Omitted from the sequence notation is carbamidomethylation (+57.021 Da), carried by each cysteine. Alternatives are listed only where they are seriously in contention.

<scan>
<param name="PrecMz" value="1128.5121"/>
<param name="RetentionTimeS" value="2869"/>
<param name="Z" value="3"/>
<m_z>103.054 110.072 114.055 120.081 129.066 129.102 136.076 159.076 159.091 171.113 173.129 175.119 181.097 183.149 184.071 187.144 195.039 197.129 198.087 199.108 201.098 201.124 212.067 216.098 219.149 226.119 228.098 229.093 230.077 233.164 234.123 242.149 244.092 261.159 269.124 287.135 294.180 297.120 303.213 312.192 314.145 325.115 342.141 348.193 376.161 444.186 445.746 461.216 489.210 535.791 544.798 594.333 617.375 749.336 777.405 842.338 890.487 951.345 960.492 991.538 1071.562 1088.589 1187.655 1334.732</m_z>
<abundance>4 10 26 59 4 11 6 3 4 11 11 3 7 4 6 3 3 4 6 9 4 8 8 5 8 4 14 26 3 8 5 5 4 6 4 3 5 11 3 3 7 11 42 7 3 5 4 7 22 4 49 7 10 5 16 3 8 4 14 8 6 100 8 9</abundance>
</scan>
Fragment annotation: H immonium at 110.072, b1 at 114.055, F immonium at 120.081, internal AG at 129.066, y1-H2O at 129.102, Y immonium at 136.076, internal SA at 159.076, internal PT-CO at 171.113, internal SL-CO at 173.129, internal PT-H2O at 181.097, internal VP at 197.129, internal GAS-H2O at 198.087, internal PT at 199.108, internal NN-CO at 201.098, internal SL at 201.124, internal GAS at 216.098, b2 at 228.098, internal NN at 229.093, internal DN at 230.077, internal LF-CO at 233.164, internal NE at 244.092, internal LF at 261.159, internal AGAS at 287.135, internal PTI-H2O at 294.180, y2 at 303.213, internal PTI at 312.192, a3 at 314.145, b3-NH3 at 325.115, b3 at 342.141, internal SLF at 348.193, internal NNF at 376.161, y7²⁺ at 445.746, a4 at 461.216, b4 at 489.210, y9-H2O²⁺ at 535.791, y9²⁺ at 544.798, y10²⁺ at 594.333, y5 at 617.375, y6 at 777.405, y7 at 890.487, y8 at 991.538, y9-NH3 at 1071.562, y9 at 1088.589, y10 at 1187.655, y11 at 1334.732
Assignment: (+42.01)-ANNFDDDNEYHSADAGASLFVPTICSNLRK (0.90)
Mods: acetylation on the N-terminus | Chemical formula: C144H215N41O52S | Calculated mass: 3382.5160 Da | Precursor mass error: -0.5 ppm | Bond coverage: 12 of 29 | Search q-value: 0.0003 | Protein: Eukaryotic translation initiation factor 5A (A0A1I8HX51) | Measured neutral mass: 3382.514 Da

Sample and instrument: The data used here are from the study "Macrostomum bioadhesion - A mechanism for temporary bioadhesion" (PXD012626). The sample comes from Macrostomum lignano. Experimental condition: strain: DV1. The proteins had been digested by trypsin. Setup: Q Exactive, HCD.